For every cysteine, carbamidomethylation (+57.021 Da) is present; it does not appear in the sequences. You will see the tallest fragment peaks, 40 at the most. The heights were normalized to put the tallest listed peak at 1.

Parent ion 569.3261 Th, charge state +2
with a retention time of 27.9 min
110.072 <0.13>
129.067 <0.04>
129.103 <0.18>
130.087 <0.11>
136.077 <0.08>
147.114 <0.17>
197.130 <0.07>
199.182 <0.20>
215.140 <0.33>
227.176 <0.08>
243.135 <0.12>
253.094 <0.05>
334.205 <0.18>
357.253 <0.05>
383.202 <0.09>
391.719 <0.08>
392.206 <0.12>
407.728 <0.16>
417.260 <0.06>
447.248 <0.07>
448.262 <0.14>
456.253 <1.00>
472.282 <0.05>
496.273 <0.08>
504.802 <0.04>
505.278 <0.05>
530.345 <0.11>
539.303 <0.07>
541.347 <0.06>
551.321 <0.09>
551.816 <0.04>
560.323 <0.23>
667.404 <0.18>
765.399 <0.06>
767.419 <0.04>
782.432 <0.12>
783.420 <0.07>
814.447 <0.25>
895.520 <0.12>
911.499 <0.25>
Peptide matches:
1) EILDHLNRK	99%
Modified residues: none; Elemental formula: C49H84N16O15; Explained intensity: 53%; Bond coverage: 7 of 8; From protein: Pleckstrin homology-like domain family B member 2 (PHLDB2, Q86SQ0); Residues: 645-653; Taxon: Homo sapiens; Order not fixed by the main ion series: N7-R8
Explained peaks: 110.07 (imm. H) | 129.10 (y1-H2O+) | 130.09 (y1-NH3+) | 147.11 (y1+) | 199.18 (internal-IL-CO) | 215.14 (a2+) | 227.18 (internal-IL) | 243.14 (b2+) | 253.09 (internal-DH) | 334.21 (y5++) | 383.20 (y6-NH3++) | 391.72 (y6++) | 417.26 (y3+) | 448.26 (y7++) | 496.27 (b8++) | 504.80 (y8++) | 530.35 (y4+) | 560.32 (precursor-H2O++) | 667.40 (y5+) | 765.40 (y6-NH3+) | 782.43 (y6+) | 895.52 (y7+)

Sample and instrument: This sample is of Homo sapiens origin. Recorded for this sample: method: Q Exactive, LC-MS/MS. The digestion used trypsin. Fragmentation technique: HCD.